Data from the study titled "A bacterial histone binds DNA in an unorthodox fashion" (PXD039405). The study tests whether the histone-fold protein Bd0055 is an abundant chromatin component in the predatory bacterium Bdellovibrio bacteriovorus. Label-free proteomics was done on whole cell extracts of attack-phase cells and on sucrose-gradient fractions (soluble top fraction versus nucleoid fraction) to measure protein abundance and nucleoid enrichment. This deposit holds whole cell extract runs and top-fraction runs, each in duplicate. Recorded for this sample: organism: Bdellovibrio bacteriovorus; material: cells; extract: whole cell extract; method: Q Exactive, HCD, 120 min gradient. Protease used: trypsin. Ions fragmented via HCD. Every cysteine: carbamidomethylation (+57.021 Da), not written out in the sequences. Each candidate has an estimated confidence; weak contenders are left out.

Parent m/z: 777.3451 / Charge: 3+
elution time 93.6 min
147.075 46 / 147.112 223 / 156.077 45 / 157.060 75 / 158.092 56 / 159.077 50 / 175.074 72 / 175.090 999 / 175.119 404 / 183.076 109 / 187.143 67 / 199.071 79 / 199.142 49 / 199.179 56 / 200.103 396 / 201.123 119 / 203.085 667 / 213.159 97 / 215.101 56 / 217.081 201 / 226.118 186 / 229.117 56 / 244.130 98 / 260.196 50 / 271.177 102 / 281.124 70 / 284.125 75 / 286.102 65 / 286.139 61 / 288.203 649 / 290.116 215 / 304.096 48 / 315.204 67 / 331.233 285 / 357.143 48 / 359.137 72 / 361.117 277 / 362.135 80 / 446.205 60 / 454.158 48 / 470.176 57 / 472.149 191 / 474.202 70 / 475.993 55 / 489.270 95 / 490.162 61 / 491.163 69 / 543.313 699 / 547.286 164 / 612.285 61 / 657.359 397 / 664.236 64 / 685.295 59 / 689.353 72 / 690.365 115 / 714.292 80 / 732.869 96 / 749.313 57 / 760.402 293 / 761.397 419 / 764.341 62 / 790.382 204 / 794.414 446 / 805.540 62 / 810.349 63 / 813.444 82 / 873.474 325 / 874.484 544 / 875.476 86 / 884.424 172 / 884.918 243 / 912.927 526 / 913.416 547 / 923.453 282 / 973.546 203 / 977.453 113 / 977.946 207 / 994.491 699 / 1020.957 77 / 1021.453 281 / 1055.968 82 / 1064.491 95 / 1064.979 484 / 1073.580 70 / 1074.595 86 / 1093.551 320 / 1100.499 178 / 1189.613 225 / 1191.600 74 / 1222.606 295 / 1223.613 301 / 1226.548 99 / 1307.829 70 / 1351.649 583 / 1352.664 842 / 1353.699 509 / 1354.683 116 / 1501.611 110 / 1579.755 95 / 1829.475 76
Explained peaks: {"147.112": "y1 +K", "260.196": "y2 +I", "331.233": "y3 +A", "543.313": "y5 +PD", "657.359": "y6 +N", "794.414": "y7 +H", "923.453": "y8 +E", "994.491": "y9 +A", "1093.551": "y10 +V", "547.286": "y10++", "1222.606": "y11 +E", "1351.649": "y12 +E", "732.869": "y13++ +I", "1579.755": "y14 +D", "790.382": "y14++", "884.424": "y16++ +GM", "912.927": "y17++ +G", "977.453": "y18++ +E", "1020.957": "y19++ +S", "1064.491": "y20++ +S", "203.085": "b2 +MA", "290.116": "b3 +S", "1055.968": "y20-NH3++", "359.137": "b4-H2O", "175.090": "a2", "159.077": "internal AS", "199.071": "internal SE-H2O", "201.123": "internal DI-CO", "217.081": "internal SE", "229.117": "internal DI", "284.125": "internal PDA", "304.096": "internal GMD", "361.117": "internal GGMD", "884.918": "y16++ iso1", "977.946": "y18++ iso1", "1223.613": "y11 iso1", "1352.664": "y12 iso1"}
Ranking:
1. MASSEGGMDIEEVAEHNPDAIK | near certain
Mods: none; Molecular formula: C95H152N26O38S2; Calculated monoisotopic mass: 2329.0202 Da; Cleavages seen: 18 of 21; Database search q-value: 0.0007; Species: Bdellovibrio bacteriovorus; Peptide ends: one end was not made by the enzyme; Residues the ladder does not order: M1-A2, G7-M8, P18-D19